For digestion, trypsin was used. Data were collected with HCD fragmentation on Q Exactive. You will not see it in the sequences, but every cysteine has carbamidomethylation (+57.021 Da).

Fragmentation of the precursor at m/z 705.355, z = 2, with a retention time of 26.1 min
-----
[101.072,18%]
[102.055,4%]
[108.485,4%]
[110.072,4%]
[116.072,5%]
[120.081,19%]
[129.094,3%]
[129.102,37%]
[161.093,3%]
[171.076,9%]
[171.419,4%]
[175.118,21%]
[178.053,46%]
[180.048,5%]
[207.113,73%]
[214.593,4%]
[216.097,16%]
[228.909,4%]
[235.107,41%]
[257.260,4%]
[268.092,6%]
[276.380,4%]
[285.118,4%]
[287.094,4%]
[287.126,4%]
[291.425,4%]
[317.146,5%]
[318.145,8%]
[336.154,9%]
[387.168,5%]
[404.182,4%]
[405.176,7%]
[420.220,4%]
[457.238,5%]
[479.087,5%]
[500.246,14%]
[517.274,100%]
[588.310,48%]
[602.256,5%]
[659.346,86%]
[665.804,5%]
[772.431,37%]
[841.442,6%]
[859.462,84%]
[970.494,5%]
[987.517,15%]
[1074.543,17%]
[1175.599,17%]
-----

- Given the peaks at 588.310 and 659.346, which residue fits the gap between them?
  A difference of 71.036 is observed; it matches alanine (A), residue mass 71.037.

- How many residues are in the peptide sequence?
  Number of residues: 14.

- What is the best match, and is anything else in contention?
  SFTSQSLAAPGSTR (confidence 99%)

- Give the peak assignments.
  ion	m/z
imm. Q	101.072
imm. F	120.081
y1	175.118
a2	207.113
internal-SQ	216.097
b2	235.107
internal-TSQ	317.146
b3-H2O	318.145
b3	336.154
b4-H2O	405.176
y4	420.220
y5-NH3	500.246
y5	517.274
y6	588.310
y7	659.346
y8	772.431
y9-H2O	841.442
y9	859.462
y10-NH3	970.494
y10	987.517
y11	1074.543
y12	1175.599